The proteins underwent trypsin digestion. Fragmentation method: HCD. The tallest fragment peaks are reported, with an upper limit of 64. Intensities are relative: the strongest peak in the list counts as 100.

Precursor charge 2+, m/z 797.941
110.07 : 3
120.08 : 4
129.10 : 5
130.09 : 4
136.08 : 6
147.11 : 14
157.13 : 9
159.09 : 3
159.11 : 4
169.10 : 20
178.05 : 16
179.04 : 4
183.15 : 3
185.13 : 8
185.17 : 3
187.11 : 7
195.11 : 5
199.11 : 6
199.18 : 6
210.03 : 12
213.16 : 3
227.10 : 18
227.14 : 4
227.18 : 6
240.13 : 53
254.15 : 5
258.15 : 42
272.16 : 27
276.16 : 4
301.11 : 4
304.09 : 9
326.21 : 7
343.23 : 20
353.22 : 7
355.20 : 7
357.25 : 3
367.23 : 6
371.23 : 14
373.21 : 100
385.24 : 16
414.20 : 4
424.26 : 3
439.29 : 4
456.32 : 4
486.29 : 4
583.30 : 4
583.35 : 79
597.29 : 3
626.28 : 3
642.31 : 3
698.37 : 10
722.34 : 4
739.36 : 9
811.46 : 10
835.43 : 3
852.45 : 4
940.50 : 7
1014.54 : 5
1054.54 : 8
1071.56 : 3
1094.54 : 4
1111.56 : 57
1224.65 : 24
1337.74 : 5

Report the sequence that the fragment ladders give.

The uncharged mass of the precursor at m/z 797.941 (2+) is 1593.867 Da.

Stepping through the y ions from the C-terminus, beginning from water plus a proton (19.018):
y1 147.11: +128.09 = K
y2 276.16: +129.05 = E
y3 373.21: +97.05 = P
y4 486.29: +113.08 = L/I
y5 583.35: +97.06 = P
y6 698.37: +115.02 = D
y7 811.46: +113.09 = L/I
y8 940.50: +129.04 = E
y9 1054.54: +114.04 = N
y10 1111.56: +57.02 = G
y11 1224.65: +113.09 = L/I
y12 1337.74: +113.09 = L/I
Gap between the last y ion and the whole peptide (MH+): 257.13 = a mass that would fit A + W, or E + K, or R + T

Here is the b series, read from the N-terminus and starting from a proton (1.007):
b2 187.11: +186.10 = a mass that would fit S + V
b3 258.15: +71.04 = A
b4 371.23: +113.08 = L/I

Sequence with mass gaps: (186.10 Da)ALLGNELDPLPEK. Mass does not tell L from I, so L stands for either.

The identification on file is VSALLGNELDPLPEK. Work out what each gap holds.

The gap of 186.10 is VS, calculated 186.100.
Total: 1593.861 Da calculated, 1593.867 Da from the precursor.

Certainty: confident
Annotated peaks: 129.10 (y1-H2O) | 130.09 (y1-NH3) | 147.11 (y1) | 157.13 (AL-CO internal) | 159.11 (a2) | 169.10 (b2-H2O) | 185.13 (AL internal) | 187.11 (b2) | 199.11 (PE-CO internal) | 199.18 (LL-CO internal) | 227.10 (PE internal) | 227.18 (LL internal) | 240.13 (b3-H2O) | 254.15 (SAL-H2O internal) | 258.15 (b3) | 272.16 (SAL internal) | 276.16 (y2) | 301.11 (GNE internal) | 343.23 (a4) | 353.22 (b4-H2O) | 355.20 (y3-H2O) | 371.23 (b4) | 373.21 (y3) | 385.24 (SALL internal) | 414.20 (LGNE internal) | 486.29 (y4) | 583.35 (y5) | 698.37 (y6) | 811.46 (y7) | 940.50 (y8) | 1054.54 (y9) | 1094.54 (y10-NH3) | 1111.56 (y10) | 1224.65 (y11) | 1337.74 (y12)